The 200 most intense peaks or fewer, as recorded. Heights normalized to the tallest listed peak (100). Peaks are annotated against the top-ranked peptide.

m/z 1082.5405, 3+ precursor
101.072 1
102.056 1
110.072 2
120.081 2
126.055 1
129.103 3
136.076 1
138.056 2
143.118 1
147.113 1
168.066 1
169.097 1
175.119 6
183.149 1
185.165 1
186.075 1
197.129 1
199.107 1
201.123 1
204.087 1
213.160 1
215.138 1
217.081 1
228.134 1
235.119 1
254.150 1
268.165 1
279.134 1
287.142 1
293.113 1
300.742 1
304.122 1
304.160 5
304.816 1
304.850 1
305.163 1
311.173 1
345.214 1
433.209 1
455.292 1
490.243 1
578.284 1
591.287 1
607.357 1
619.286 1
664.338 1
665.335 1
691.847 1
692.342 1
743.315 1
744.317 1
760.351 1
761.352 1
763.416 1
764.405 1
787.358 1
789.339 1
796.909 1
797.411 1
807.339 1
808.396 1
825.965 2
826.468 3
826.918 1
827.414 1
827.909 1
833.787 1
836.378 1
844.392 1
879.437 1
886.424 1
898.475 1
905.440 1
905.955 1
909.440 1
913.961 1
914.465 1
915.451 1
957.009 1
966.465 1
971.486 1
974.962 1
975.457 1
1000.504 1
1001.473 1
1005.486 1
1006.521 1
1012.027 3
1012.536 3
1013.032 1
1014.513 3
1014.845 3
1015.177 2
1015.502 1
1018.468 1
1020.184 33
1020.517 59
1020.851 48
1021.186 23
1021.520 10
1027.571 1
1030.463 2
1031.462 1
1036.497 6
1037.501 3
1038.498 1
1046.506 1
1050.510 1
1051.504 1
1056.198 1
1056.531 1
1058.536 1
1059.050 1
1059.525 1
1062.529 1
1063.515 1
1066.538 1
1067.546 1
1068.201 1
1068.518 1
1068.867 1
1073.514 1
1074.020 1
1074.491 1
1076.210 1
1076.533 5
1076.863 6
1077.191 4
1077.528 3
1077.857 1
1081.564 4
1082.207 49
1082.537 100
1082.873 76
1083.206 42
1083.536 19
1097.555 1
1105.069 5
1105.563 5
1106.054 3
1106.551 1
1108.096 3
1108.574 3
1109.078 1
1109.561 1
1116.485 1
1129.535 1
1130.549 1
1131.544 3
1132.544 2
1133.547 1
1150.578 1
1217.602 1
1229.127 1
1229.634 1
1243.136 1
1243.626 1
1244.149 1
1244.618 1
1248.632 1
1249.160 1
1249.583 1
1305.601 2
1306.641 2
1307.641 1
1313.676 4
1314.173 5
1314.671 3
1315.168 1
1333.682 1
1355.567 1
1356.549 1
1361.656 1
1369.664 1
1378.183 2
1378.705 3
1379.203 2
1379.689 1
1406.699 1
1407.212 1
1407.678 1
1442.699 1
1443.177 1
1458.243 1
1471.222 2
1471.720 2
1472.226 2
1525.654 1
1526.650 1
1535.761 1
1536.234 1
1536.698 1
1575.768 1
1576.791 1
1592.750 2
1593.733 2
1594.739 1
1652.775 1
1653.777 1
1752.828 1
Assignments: 175.119 = y1, 304.160 = y2, 433.209 = y3, 760.351 = y6, 1036.497 = y8, 1305.601 = y11, 1652.775 = y14, 826.918 = y14^2+, 1058.536 = y18^2+, 1108.096 = y19^2+, 1313.676 = y23^2+, 1378.183 = y24^2+, 1020.184 = y26^3+, 490.243 = b4, 619.286 = b5, 1030.463 = b9, 1129.535 = b10, 691.847 = b12^2+, 796.909 = b14^2+, 913.961 = b16^2+, 1105.069 = b20^2+, 1243.136 = b22^2+, 1406.699 = b25^2+, 1471.222 = b26^2+, 1535.761 = b27^2+, 743.315 = y6-17, 1018.468 = y8-18, 1369.664 = y24-17^2+, 1575.768 = b14-17, 905.440 = b16-17^2+, 1333.682 = b24-17^2+, 591.287 = a5, 1076.210 = prec-18^3+, 1076.533 = prec-17^3+, 1082.207 = prec^3+, 268.165 = int(IGP), 102.056 = imm(E), 110.072 = imm(H), 120.081 = imm(F), 136.076 = imm(Y), 305.163 = y2 13C, 744.317 = y6-17 13C, 761.352 = y6 13C, 797.411 = b14^2+ 13C, 827.414 = y14^2+ 13C, 827.909 = y14^2+ 13C2, 914.465 = b16^2+ 13C, 1020.517 = y26^3+ 13C, 1020.851 = y26^3+ 13C2, 1021.186 = y26^3+ 13C3, 1031.462 = b9 13C, 1037.501 = y8 13C, 1038.498 = y8 13C2, 1076.863 = prec-17^3+ 13C, 1077.191 = prec-17^3+ 13C2, 1077.528 = prec-17^3+ 13C3, 1082.537 = prec^3+ 13C, 1082.873 = prec^3+ 13C2, 1083.206 = prec^3+ 13C3, 1105.563 = b20^2+ 13C, 1314.173 = y23^2+ 13C, 1314.671 = y23^2+ 13C2, 1315.168 = y23^2+ 13C3, 1407.212 = b25^2+ 13C, 1471.720 = b26^2+ 13C, 1472.226 = b26^2+ 13C2, 1653.777 = y14 13C
Assignment: ADFREPNAEVPRPIPHIGPDYIPTEEER isolated at M+1 (prob. 0.90)
Elemental formula: C144H218N40O46 | Bonds covered: 14 of 27 | Source protein: OCIA domain-containing protein 1 (OCIAD1, Q9NX40) | Residues: 5-32 | Organism: Homo sapiens | Neutral mass: 3244.600 Da (M+1 peak)

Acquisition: Organism of origin: Homo sapiens. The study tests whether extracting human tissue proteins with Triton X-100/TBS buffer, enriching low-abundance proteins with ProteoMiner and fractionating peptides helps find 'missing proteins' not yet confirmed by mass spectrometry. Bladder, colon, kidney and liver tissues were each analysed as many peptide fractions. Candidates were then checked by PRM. The enzyme used for digestion was trypsin. Peptide fragmentation: HCD.